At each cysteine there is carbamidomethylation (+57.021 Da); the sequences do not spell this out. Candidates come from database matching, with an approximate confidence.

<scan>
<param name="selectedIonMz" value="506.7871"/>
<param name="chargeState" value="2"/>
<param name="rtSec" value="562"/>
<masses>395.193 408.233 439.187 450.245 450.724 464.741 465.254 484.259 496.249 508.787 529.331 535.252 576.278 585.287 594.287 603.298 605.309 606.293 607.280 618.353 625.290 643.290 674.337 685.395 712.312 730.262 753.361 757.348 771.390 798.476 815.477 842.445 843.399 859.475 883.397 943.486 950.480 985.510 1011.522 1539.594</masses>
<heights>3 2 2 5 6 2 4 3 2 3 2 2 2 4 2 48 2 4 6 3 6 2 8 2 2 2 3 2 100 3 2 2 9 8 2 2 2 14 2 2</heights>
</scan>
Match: IKPAPETEK, firm
Modified residues: none; Chemical formula: C45H77N11O15; Monoisotopic mass: 1011.5601 Da; Precursor mass error: -0.4 ppm; Intensity explained: 61%; Bonds covered: 4 of 8; From protein: Complement C3 (C3, P01024); Location: 1367-1375; Organism: Homo sapiens; Observed mass: 1011.560 Da
Fragment matches:
- 603.298: y_5
- 674.337: y_6
- 771.390: y_7
- 450.245: y_8^2
- 585.287: y_5-18
- 618.353: b_6-18
- 395.193: internal PAPE

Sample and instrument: Species sampled: Homo sapiens. Digestion was done with trypsin. Data were collected on maXis.